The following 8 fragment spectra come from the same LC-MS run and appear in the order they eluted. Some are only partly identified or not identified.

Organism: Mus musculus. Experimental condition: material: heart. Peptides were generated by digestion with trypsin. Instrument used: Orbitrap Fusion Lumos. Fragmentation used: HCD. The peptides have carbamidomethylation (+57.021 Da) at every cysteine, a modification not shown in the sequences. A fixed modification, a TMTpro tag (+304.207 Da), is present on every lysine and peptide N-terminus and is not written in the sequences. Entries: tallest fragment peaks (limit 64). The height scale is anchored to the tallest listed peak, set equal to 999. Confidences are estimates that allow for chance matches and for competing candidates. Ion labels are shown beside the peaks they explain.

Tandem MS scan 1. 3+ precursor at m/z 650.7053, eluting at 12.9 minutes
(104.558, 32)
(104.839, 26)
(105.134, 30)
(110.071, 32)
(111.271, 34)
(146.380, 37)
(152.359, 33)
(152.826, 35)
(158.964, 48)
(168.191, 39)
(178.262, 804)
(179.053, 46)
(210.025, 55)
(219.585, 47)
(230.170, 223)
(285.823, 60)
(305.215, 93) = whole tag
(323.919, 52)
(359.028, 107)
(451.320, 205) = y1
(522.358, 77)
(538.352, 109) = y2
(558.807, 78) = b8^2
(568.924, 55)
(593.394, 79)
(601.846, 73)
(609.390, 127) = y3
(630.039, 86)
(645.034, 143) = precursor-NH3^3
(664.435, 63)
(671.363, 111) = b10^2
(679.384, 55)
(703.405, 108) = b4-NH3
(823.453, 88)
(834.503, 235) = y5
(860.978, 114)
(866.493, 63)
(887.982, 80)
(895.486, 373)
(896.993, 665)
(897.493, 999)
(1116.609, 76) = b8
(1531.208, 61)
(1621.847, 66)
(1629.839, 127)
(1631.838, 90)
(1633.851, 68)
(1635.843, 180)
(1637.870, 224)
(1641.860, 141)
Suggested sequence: STARPNGQPQASK
Estimated confidence: fair, 70%

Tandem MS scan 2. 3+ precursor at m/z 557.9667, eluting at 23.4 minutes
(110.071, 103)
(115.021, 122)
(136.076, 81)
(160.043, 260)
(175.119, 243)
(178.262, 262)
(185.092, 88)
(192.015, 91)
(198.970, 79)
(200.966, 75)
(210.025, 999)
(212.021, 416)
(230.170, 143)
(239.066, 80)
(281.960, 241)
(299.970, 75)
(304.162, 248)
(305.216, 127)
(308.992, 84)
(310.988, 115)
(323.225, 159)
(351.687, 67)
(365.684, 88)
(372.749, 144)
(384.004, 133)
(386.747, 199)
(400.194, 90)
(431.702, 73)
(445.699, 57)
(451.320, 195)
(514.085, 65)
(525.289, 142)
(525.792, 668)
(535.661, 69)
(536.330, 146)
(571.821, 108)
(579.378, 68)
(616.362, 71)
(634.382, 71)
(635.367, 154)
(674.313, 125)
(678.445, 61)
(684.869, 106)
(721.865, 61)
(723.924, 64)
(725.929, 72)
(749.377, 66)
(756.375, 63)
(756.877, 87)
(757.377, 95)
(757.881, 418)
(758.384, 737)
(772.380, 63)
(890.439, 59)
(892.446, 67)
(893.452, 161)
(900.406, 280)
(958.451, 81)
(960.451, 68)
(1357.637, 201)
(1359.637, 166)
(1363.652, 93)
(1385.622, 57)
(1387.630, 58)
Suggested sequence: no peptide assigned

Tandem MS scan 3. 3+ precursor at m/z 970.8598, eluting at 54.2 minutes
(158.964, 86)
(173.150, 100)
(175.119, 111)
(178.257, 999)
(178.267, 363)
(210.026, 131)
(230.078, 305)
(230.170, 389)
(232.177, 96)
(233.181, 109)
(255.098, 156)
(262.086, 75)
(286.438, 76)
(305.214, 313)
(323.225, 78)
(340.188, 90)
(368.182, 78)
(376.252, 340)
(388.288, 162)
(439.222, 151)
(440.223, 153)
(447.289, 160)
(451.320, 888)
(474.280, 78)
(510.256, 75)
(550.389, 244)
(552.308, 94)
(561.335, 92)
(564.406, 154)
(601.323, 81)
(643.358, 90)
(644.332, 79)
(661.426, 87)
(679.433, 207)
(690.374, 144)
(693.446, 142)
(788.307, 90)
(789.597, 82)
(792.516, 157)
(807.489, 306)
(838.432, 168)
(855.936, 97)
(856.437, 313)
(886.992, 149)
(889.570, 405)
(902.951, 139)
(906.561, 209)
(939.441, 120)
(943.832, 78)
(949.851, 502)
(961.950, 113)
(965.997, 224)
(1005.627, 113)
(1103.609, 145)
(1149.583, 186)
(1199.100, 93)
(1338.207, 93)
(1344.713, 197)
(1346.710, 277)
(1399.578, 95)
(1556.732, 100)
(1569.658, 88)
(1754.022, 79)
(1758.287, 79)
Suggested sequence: no confident match

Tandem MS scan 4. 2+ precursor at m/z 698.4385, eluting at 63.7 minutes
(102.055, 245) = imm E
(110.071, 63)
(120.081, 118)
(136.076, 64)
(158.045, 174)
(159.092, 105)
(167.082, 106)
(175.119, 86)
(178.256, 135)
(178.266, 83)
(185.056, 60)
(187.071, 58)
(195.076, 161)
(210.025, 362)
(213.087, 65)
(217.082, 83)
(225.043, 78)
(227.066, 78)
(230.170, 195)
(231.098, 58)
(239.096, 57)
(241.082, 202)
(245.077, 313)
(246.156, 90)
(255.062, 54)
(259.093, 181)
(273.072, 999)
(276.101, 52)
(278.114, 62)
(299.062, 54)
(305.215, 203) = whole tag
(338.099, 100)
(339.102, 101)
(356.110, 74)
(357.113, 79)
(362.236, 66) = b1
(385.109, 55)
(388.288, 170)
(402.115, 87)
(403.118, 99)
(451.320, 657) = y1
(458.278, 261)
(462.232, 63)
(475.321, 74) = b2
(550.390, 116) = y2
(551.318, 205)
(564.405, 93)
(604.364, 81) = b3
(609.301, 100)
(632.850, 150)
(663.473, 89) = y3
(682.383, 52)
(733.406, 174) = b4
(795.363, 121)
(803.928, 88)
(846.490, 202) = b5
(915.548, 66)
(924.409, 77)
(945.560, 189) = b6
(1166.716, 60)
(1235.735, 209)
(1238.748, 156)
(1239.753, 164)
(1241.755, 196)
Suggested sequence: GLEELVK
Estimated confidence: good, 85%
Modifications: only the fixed ones
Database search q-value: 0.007
Protein match: Filamin-B (Flnb, Q80X90)
Protein positions: 496-502

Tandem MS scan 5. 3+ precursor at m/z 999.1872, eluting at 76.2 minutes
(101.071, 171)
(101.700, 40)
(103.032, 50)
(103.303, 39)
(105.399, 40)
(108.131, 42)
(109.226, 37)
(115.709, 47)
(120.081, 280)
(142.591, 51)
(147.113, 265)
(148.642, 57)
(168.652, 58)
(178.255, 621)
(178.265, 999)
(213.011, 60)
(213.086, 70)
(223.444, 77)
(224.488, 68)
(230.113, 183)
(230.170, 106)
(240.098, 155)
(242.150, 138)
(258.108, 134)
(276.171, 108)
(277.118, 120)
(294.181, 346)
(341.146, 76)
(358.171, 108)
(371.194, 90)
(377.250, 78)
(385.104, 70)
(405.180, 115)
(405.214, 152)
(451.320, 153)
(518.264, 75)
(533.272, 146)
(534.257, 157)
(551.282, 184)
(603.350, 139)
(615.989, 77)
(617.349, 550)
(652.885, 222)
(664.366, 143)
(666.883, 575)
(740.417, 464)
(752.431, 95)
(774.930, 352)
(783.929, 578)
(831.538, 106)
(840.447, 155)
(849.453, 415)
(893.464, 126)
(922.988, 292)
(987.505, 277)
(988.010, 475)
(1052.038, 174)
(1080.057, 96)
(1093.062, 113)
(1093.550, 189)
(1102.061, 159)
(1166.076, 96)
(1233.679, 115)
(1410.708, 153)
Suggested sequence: no peptide assigned

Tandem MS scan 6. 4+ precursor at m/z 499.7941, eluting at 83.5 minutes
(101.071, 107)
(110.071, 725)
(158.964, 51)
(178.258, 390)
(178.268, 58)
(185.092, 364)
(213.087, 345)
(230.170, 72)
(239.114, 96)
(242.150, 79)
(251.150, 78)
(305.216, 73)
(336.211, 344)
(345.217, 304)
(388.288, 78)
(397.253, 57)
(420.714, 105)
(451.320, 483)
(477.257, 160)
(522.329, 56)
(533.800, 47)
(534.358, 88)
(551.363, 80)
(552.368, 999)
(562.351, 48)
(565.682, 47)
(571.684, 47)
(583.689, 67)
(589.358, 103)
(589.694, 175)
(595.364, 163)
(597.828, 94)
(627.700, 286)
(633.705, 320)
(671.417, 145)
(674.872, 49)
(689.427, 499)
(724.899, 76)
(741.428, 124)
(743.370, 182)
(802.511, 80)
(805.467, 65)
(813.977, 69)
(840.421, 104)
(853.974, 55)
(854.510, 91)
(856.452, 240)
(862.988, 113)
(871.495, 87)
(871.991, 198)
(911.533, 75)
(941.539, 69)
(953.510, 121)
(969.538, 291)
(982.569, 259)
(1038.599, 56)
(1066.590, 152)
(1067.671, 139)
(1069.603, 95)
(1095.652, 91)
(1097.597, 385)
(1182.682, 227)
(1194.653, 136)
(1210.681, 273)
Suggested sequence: unassigned

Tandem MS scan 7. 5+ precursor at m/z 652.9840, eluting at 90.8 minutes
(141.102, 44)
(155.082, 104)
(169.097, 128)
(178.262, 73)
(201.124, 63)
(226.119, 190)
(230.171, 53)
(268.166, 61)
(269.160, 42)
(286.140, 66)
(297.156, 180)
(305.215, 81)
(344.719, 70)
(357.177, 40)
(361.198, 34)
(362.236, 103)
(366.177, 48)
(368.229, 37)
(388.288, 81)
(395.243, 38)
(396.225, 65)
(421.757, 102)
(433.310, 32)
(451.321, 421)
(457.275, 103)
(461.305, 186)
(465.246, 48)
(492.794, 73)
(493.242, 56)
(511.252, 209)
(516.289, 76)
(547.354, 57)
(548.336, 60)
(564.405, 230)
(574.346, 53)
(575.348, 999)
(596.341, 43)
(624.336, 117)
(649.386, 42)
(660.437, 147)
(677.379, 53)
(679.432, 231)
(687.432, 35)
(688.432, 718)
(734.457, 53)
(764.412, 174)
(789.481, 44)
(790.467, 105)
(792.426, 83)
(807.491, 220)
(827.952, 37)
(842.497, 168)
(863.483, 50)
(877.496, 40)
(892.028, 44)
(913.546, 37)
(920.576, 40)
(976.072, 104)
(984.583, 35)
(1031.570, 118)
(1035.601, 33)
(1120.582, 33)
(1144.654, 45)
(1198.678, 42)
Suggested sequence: no confident match

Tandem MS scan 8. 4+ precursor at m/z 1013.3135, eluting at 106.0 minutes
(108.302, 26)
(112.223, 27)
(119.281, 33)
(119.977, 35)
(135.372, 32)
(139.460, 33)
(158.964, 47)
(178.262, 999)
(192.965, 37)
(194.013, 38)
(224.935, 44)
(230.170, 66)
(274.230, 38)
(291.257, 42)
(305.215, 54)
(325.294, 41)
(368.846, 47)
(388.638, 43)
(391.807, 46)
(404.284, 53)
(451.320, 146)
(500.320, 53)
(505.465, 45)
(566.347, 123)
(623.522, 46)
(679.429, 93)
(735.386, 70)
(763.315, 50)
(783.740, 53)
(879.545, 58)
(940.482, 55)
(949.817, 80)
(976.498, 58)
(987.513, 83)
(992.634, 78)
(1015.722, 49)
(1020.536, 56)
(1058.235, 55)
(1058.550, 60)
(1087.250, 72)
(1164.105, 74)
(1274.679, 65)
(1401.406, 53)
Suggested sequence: no confident match